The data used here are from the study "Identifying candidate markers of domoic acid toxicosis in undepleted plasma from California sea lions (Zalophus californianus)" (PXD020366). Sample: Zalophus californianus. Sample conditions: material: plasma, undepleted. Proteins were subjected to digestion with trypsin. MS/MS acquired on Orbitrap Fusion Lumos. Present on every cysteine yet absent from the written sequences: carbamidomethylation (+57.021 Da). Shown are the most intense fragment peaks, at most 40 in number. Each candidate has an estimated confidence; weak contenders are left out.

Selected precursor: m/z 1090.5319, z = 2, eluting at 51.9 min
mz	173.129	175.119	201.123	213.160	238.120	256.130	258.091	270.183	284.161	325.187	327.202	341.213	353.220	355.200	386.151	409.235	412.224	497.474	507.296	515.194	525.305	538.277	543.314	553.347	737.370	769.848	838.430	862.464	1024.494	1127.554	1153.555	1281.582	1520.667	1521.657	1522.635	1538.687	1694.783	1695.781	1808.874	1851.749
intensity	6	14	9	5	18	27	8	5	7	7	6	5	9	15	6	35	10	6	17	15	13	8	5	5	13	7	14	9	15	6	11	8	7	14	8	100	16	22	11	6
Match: ATTVLGVPCQEWTAQEPHR
Conf.: secure
Chemical formula: C94H146N28O30S
Theoretical neutral mass: 2179.0480 Da
Error: +0.6 ppm
Share of listed intensity explained: 75%
Backbone bonds with an ion: 11 of 18
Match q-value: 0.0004
Taxon: Zalophus californianus
Observed mass: 2179.049 Da
Order not shown by the fragments: A1-L5, P8-C9, A14-Q15, P17-H18
Assigned peaks: internal TV-CO = 173.129; y1 = 175.119; internal TV = 201.123; internal VL = 213.160; b3-H2O = 256.130; internal PC = 258.091; internal VLG = 270.183; b4-H2O = 355.200; internal PCQ = 386.151; y3 = 409.235; internal PCQE = 515.194; b6-H2O = 525.305; y4 = 538.277; b6 = 543.314; y6 = 737.370; y12++ = 769.848; y7 = 838.430; y8 = 1024.494; y9 = 1153.555; y10 = 1281.582; y12-H2O = 1520.667; y12-NH3 = 1521.657; y12 = 1538.687; y14 = 1694.783; y14 13C = 1695.781